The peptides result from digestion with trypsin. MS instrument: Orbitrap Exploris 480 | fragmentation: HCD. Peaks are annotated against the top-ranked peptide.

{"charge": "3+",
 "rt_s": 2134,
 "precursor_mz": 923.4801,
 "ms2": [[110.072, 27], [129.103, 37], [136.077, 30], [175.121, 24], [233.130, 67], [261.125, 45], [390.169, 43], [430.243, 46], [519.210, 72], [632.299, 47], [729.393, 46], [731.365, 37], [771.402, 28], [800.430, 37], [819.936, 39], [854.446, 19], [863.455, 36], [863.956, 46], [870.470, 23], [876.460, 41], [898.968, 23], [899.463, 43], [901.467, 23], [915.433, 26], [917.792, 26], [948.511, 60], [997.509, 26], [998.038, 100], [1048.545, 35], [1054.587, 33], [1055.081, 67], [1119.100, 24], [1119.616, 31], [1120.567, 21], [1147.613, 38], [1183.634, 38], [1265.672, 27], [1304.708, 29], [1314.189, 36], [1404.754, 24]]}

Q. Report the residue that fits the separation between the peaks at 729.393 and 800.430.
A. The spacing comes out at 71.037. That corresponds to alanine (A), residue mass 71.037.

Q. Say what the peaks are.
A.
110.07: Imm-H
136.08: Imm-Y
175.12: y1
233.13: internal PY-CO
261.13: internal PY
390.17: internal PYE
430.24: y4
519.21: internal PYEE
632.30: internal PYEEI
729.39: y7
731.37: internal PYEEIV
771.40: y15++
800.43: y8
819.94: y16++
854.45: y17-H2O++
863.46: y17++
863.96: y17++ M+1
898.97: y18++
899.46: y18++ M+1
948.51: y19++
998.04: y20++
1048.55: y10
1054.59: y21++
1055.08: y21++ M+1
1119.10: y22++
1147.61: y11
1183.63: y23++
1404.75: y14

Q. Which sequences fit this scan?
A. AAPYEEIVVASPHTGVVTFAGIEPGTR
ID confidence: 90%
Could also be: -

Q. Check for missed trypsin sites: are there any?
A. Missed sites: 0.

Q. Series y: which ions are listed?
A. y1, y4, y7, y8, y10, y11, y14, y15, y16, y17, y18, y19, y20, y21, y22 and y23.

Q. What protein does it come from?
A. Biotin attachment protein (C3Y92_14700, A0A4P6HNQ0, Solidesulfovibrio carbinolicus), residues 13 to 39.

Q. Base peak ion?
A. m/z 998.038 is labelled y20++, which refers to the last 20 residues (VVASPHTGVVTFAGIEPGTR), charge 2+.